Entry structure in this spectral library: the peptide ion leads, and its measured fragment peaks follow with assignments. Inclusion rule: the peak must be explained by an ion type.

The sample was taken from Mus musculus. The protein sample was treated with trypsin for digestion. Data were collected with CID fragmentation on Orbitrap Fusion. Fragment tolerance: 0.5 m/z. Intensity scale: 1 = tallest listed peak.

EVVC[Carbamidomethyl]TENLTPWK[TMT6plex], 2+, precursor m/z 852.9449
376.43 (I=0.172)[y1] 659.41 (I=1.000)[y3] 660.56 (I=0.231)[y3 13C] 689.42 (I=0.077)[y9++] 739.18 (I=0.129)[y10++] 760.49 (I=0.422)[y4]
761.51 (I=0.105)[y4 13C] 815.41 (I=0.068)[b7-NH3] 873.49 (I=0.078)[y5] 927.34 (I=0.089)[b8-H2O] 945.27 (I=0.163)[b8] 987.47 (I=0.070)[y6]
1028.31 (I=0.160)[b9-H2O] 1029.35 (I=0.205)[b9-NH3] 1046.42 (I=0.318)[b9] 1047.59 (I=0.082)[b9 13C]
Reliability: 99%